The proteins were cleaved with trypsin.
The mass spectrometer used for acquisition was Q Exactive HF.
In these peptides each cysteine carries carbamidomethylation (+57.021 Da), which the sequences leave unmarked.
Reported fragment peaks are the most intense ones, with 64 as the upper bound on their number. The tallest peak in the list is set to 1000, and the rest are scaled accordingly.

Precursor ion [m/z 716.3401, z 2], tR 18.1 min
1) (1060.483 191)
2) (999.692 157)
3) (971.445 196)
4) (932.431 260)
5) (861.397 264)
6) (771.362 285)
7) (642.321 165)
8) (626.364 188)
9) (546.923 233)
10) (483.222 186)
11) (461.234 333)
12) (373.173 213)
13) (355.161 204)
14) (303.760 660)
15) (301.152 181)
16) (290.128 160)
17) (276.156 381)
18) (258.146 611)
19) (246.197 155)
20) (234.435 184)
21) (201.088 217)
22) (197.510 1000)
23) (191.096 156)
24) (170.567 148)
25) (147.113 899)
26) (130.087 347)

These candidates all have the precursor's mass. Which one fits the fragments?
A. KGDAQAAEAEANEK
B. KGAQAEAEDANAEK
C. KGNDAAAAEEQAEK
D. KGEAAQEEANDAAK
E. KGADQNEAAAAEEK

A (KGDAQAAEAEANEK). Matched fragment ions of the b and y series: 10 for A, 4 for B, 2 for C, 1 for D and 4 for E.

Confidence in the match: 99%
Annotated peaks: y1 (147.113), y2 (276.156), y4 (461.234), y8 (861.397), y9 (932.431), y10 (1060.483), b3 (301.152), b7 (642.321), b8 (771.362), b10 (971.445), y1-NH3 (130.087), y2-H2O (258.146), y3-NH3 (373.173), b4-NH3 (355.161), b5-NH3 (483.222), internal AE (201.088)